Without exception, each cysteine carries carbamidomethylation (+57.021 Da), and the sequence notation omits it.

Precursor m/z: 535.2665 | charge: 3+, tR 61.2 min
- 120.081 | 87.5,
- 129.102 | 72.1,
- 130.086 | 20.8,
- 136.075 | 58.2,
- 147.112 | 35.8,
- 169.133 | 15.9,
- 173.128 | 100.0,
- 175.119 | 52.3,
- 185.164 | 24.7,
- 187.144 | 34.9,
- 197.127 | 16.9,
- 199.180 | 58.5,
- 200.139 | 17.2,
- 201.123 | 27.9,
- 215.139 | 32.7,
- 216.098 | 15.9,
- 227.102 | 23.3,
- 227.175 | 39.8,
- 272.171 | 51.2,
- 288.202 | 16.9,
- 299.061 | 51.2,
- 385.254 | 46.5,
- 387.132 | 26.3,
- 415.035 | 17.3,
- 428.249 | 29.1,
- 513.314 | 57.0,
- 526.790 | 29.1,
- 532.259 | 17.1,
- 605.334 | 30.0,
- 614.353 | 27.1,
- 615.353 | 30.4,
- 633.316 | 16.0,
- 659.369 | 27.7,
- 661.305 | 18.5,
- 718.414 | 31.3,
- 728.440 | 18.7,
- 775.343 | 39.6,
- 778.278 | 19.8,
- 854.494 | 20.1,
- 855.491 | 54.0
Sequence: SLPECYGGNLQIPR
Assignment confidence: good, 90%
Chemical formula: C69H110N20O22S | Calculated monoisotopic mass: 1602.7824 Da | Share of listed intensity explained: 30% | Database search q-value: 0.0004 | Protein match: CRAL-TRIO domain-containing protein (100120907, A0A7M7GDK3) | Residues: 317-330 | Stretches of unproven order: S1-L2, P3-L10
Identified fragments:
136.075 Imm-Y
173.128 a2
175.119 y1
201.123 b2
272.171 y2
385.254 y3
387.132 PEC internal
513.314 y4
Looks chimeric with: FRGGNENILVEMVK [z=3] - y1 147.112, b5 532.259, y5 605.334, b6 661.305, y6 718.414, b7 775.343

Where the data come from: The sample was taken from Nasonia vitripennis. Proteolysis: trypsin. MS used: Q Exactive HF.